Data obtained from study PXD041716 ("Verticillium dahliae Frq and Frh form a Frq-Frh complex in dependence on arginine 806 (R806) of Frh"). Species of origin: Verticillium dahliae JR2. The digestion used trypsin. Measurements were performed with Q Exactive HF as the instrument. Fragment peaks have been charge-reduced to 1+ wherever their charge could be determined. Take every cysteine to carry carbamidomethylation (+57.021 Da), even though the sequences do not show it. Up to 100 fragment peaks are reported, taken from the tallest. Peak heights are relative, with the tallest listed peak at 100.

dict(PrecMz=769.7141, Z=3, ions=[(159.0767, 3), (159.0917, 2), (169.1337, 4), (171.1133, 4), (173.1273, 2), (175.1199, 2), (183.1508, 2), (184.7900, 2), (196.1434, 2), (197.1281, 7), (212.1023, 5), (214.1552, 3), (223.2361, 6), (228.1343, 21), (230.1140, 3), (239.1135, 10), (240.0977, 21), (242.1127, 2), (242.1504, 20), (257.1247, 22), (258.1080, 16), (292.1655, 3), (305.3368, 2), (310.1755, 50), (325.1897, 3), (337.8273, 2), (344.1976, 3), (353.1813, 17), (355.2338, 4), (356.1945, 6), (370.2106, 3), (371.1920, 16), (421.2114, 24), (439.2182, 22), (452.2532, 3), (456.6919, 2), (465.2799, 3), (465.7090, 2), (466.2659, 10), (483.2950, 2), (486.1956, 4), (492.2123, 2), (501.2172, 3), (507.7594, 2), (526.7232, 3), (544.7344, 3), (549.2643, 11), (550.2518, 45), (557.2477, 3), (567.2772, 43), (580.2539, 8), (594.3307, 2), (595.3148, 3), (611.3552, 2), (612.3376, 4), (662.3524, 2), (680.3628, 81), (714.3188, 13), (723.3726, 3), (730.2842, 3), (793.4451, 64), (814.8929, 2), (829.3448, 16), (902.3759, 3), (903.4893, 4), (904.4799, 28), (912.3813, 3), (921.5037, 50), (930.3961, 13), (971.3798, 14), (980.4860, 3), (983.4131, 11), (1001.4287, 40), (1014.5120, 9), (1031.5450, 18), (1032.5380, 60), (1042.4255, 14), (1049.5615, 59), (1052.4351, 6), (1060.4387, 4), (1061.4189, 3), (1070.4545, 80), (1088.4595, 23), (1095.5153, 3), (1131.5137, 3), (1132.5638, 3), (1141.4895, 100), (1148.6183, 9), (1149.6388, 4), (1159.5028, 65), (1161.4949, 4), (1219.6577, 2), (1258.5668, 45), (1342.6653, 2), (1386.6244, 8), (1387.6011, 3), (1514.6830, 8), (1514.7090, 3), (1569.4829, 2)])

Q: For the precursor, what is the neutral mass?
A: 2306.120 Da; that is (m/z − 1.00728) times 3.

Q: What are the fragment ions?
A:
int(AS)	159.0767
int(AV)	171.1133
int(ASA-H2O)	212.1023
int(QI-CO)	214.1552
int(VQ)	228.1343
int(ASA)	230.1140
int(QE-H2O)	240.0977
int(QI)	242.1504
int(QQ)	257.1247
int(QE)	258.1080
y2-H2O	292.1655
y2	310.1755
int(LQE-H2O)	353.1813
int(QIL)	355.2338
int(VQQ)	356.1945
int(QQI)	370.2106
int(LQE)	371.1920
y3-H2O	421.2114
y3	439.2182
y7-H2O^2	452.2532
b8-H2O^2	456.6919
int(QQIL)	483.2950
b9-H2O^2	492.2123
b9^2	501.2172
b10^2	544.7344
y4-H2O	549.2643
y4-NH3	550.2518
y4	567.2772
b11^2	580.2539
y5-H2O	662.3524
y5	680.3628
b6	714.3188
y6	793.4451
b7	829.3448
y7-H2O	903.4893
y7-NH3	904.4799
b8-H2O	912.3813
y7	921.5037
b8	930.3961
b9-H2O	983.4131
b9	1001.4287
y8-H2O	1031.5450
y8-NH3	1032.5380
y8	1049.5615
b10-H2O	1070.4545
b10	1088.4595
y19-H2O^2	1095.5153
b11-H2O	1141.4895
y9	1148.6183
b11	1159.5028
y10	1219.6577
b12	1258.5668
b13	1386.6244
b14	1514.6830

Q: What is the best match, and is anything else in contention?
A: VGQEHYDTASAVQQILQEYK, probability 0.99